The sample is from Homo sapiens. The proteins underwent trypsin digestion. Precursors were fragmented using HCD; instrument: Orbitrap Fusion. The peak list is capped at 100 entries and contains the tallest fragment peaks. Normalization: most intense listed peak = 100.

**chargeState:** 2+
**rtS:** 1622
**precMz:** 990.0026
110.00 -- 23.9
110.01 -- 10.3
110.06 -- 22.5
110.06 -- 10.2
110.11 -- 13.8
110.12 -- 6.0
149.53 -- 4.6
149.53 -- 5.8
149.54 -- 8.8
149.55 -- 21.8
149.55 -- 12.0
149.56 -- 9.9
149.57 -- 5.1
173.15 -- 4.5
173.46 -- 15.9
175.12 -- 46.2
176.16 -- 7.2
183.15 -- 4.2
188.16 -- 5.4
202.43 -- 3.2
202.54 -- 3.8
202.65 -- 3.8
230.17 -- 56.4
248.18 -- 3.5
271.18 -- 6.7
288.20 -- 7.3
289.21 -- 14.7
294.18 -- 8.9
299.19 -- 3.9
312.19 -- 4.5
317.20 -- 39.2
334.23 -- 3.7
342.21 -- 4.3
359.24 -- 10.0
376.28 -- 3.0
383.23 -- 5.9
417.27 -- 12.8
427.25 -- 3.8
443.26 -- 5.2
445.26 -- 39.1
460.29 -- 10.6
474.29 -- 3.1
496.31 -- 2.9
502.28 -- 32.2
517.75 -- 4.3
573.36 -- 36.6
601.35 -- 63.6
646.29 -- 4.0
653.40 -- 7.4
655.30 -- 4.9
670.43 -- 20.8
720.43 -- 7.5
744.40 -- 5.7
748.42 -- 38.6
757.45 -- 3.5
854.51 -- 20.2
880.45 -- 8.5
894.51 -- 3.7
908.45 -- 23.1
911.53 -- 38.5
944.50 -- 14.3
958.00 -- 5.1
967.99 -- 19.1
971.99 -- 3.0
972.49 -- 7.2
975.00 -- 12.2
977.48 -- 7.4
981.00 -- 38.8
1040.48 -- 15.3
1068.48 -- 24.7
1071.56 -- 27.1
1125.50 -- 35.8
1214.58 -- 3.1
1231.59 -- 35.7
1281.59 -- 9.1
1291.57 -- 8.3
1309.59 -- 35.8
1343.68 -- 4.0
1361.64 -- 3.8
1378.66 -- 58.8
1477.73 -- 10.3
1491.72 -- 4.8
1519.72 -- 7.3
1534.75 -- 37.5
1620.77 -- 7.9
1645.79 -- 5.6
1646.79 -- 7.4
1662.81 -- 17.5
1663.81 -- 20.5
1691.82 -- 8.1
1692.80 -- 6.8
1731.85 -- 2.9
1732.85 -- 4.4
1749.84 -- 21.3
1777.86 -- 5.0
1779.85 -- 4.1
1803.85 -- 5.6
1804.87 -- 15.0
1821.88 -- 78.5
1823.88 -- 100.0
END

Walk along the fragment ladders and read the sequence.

From precursor m/z 990.0026 and charge 2+, the neutral mass comes to 1977.991 Da.

y ladder (C-terminus first), start = water + proton (19.018):
y1 175.12: +156.10 = R
y2 288.20: +113.08 = L/I
y3 359.24: +71.04 = A
y4 460.29: +101.05 = T
y6 670.43: +210.14 = a gap consistent with L/I + P
y7 757.45: +87.02 = S
y8 854.51: +97.06 = P
y9 911.53: +57.02 = G
y10 1071.56: +160.03 = C(+57.02)
y11 1231.59: +160.03 = C(+57.02)
y12 1378.66: +147.07 = F
y13 1477.73: +99.07 = V
y14 1534.75: +57.02 = G
y15 1662.81: +128.06 = Q
MH+ exceeds the last y ion by 316.19, corresponding to S with the terminal +229.16

The b ladder begins at 1.007 (a proton) and is read from the N-terminus:
b1 317.20: +316.19 = S with the terminal +229.16
b2 445.26: +128.06 = Q
b3 502.28: +57.02 = G
b4 601.35: +99.07 = V
b5 748.42: +147.07 = F
b6 908.45: +160.03 = C(+57.02)
b7 1068.48: +160.03 = C(+57.02)
b8 1125.50: +57.02 = G
b10 1309.59: +184.09 = a gap consistent with P + S
b12 1519.72: +210.13 = a gap consistent with L/I + P
b13 1620.77: +101.05 = T
b14 1691.82: +71.05 = A
From the final b ion to the full peptide (MH+, water subtracted): 269.17 = a gap consistent with L/I + R

Together the steps give (+229.16)-SQGVFC(+57.02)C(+57.02)GPS[210.13]TALR, with each open stretch written as its mass. Each L may be isoleucine.

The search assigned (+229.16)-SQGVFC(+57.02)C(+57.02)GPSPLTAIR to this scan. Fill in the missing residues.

210.13: PL, 210.137 by calculation
The whole peptide comes to 1977.997 Da, against 1977.991 measured.

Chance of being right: 99%
Peak assignments:
b4 601.35
y12 1378.66
cleaved tag 230.17
y1 175.12
b1 317.20
b2 445.26
precursor-H2O^2 981.00
b5 748.42
y9 911.53
y14 1534.75
a4 573.36
b8 1125.50
b10 1309.59
y11 1231.59
b3 502.28
y10 1071.56
b7 1068.48
b6 908.45
y6 670.43
a14 1663.81
y8 854.51
y15 1662.81
a7 1040.48
a1 289.21
a2 417.27
y4 460.29
y13 1477.73
y3 359.24
a10 1281.59
PLT-H2O internal 294.18
a6 880.45
b10-H2O 1291.57
b14 1691.82
b13 1620.77
a5 720.43
y15-NH3 isotope 1646.79
y6-NH3 653.40
y2 288.20
b12 1519.72
y2-NH3 271.18
PLTA internal 383.23
y15-NH3 1645.79
y4-NH3 443.26
a12 1491.72
PLT internal 312.19
y3-NH3 342.21
b2-H2O 427.25
y12-NH3 1361.64
y9-NH3 894.51
y7 757.45
a3 474.29
y11-NH3 1214.58
PLTAI internal 496.31